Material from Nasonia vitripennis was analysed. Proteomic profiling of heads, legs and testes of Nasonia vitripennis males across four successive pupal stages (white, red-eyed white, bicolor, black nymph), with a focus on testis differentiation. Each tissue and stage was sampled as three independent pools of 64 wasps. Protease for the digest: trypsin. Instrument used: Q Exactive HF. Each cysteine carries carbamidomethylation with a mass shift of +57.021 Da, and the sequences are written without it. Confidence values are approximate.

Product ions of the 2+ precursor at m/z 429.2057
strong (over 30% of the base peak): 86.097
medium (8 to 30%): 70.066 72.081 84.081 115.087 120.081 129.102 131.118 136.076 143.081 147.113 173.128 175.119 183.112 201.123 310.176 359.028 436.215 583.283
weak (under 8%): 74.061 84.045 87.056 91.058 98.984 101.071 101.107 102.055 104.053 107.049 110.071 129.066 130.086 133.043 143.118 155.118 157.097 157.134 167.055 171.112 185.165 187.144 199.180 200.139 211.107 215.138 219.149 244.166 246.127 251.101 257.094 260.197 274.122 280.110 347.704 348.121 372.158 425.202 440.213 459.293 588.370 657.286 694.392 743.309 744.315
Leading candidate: LSTMDYK
ID confidence: 99%
Next best: none found
PTMs: none | Formula: C37H60N8O13S | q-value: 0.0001 | Neutral mass: 856.397 Da | Residues the ladder does not order: T3-M4
Fragment annotation: 147.113 (y1 +K), 310.176 (y2 +Y), 425.202 (y3 +D), 657.286 (y5 +TM), 744.315 (y6 +S), 201.123 (b2 +LS), 129.102 (y1-H2O), 130.086 (y1-NH3), 183.112 (b2-H2O), 173.128 (a2), 348.121 (int TMD), 74.061 (immonium T), 84.081 (immonium K-NH3), 86.097 (immonium L/I), 101.107 (immonium K), 104.053 (immonium M), 136.076 (immonium Y)